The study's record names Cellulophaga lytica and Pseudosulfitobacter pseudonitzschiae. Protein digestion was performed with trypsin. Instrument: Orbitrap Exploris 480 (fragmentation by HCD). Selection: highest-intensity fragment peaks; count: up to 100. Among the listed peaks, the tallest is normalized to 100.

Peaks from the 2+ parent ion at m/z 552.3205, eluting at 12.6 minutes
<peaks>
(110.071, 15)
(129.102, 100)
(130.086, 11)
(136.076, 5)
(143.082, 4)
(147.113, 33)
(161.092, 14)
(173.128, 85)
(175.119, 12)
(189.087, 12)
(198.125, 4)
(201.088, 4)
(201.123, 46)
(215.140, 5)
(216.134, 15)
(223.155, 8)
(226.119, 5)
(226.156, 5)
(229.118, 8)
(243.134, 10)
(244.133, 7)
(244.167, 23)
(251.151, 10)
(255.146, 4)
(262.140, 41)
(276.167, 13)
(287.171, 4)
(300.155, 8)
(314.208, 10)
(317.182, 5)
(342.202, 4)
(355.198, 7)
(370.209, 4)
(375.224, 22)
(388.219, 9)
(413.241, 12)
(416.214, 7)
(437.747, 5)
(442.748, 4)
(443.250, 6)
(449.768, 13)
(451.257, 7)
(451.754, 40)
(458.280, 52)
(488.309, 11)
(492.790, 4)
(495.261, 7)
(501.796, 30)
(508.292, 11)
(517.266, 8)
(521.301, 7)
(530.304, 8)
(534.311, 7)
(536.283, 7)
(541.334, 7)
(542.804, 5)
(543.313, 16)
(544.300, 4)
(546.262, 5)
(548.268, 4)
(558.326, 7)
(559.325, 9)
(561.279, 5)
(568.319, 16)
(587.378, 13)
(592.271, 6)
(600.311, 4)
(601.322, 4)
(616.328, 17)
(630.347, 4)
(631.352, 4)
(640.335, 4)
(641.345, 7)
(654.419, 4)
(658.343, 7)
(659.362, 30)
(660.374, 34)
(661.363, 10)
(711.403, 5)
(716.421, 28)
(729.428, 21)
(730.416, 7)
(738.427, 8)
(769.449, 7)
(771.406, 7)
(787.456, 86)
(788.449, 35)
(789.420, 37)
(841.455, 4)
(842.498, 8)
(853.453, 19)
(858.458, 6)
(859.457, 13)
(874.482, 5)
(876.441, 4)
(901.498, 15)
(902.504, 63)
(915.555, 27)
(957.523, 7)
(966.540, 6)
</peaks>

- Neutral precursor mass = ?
  1102.626 Da. Working: subtract the proton mass 1.00728 from the m/z, then multiply by 2.

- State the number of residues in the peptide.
  A total of 10 residues.

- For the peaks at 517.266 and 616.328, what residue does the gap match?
  The spacing comes out at 99.062. That corresponds to valine (V), residue mass 99.068.

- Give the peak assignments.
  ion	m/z
y1-H2O	129.102
y7	787.456
y8²⁺	458.280
y2	262.140
y1	147.113
y9²⁺	501.796
y6	716.421
y8	915.555
y3	375.224
b6	616.328
p-H2O²⁺	543.313
a2	161.092
y8-NH3²⁺	449.768
y5	587.378
b8-NH3²⁺	413.241
b2	189.087
y4	488.309
y1-NH3	130.086
b4	388.219
b5	517.266
b8	842.498
b3-NH3	300.155
int(SKAE)	416.214
b9	957.523
y7-H2O	769.449
b3	317.182
b7-H2O	711.403
y9-H2O²⁺	492.790
int(EVI)	342.202
int(SKA)	287.171
b4-H2O	370.209

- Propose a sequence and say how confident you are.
  TSKAEVIIDK
Est. probability: 0.99
Probably co-isolated: SILETGKEPK/2 at m/z 551.31, with b2 201.123, y2 244.167, b3 314.208, b4 443.250, b5 544.300, y5 558.326, b6 601.322, b8 858.458, y8 901.498